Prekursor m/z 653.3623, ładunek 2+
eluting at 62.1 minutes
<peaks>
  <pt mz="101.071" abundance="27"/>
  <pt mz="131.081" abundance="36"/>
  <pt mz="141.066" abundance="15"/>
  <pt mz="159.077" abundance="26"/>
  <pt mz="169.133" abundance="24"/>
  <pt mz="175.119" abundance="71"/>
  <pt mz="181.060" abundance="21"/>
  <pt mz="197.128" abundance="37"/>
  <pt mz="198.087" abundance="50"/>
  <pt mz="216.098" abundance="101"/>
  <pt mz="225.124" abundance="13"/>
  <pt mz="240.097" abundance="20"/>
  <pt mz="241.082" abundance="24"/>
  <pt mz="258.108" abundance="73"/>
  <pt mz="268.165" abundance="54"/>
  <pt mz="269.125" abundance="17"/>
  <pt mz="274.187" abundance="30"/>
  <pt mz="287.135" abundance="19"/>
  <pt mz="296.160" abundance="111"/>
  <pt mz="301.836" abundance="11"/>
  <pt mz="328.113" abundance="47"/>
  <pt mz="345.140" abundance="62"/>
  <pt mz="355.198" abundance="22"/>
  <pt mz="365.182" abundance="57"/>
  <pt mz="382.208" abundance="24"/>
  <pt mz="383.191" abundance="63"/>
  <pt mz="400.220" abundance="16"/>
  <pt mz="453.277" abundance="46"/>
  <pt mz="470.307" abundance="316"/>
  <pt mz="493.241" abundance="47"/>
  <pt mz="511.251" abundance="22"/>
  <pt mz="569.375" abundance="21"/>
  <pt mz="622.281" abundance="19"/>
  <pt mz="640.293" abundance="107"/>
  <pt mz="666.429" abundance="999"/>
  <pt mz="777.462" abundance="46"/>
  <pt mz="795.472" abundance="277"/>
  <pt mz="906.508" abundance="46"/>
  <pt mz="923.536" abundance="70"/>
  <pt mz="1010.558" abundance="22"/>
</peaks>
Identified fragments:
101.071,imm(Q)
131.081,internal-AS-CO
141.066,internal-AS-H2O
159.077,internal-AS
175.119,y1
197.128,a2
198.087,internal-SQ-H2O
216.098,internal-SQ
225.124,b2
240.097,internal-QE-H2O
258.108,internal-QE
268.165,a3
269.125,internal-ASQ-H2O
274.187,y2
287.135,internal-ASQ
296.160,b3
345.140,internal-SQE
355.198,a4
365.182,b4-H2O
383.191,b4
400.220,internal-LASQ
453.277,y4-NH3
470.307,y4
493.241,b5-H2O
511.251,b5
569.375,y5
622.281,b6-H2O
640.293,b6
666.429,y6
777.462,y7-H2O
795.472,y7
906.508,y8-NH3
923.536,y8
1010.558,y9
Suggested sequence: [Gln->pyro-Glu]-QLASQEPVPVVR (very strong)
Modified residues: cyclisation to pyroglutamate on the N-terminus
Molecular formula: C58H96N16O18
Theoretical neutral mass: 1304.7089 Da
Intensity explained: 95%
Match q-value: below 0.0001
From protein: Tyrosinase copper-binding domain-containing protein (SMACR_04920, A0A8S8ZRM5)
Neutral mass: 1304.710 Da
Residues whose order the peaks leave open: Q1-L2, P9-V10

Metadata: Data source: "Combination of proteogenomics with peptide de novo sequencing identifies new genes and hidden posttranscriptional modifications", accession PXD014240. Taxonomy: Sordaria macrospora. Experimental condition: strain: R19027 (wild type); genotype: wild type; genome: PRJNA391581; material: mycelium; time: 7 days; medium: BMM liquid medium; method: trypsin digestion, pH 8. The peptides come from proteins digested with trypsin.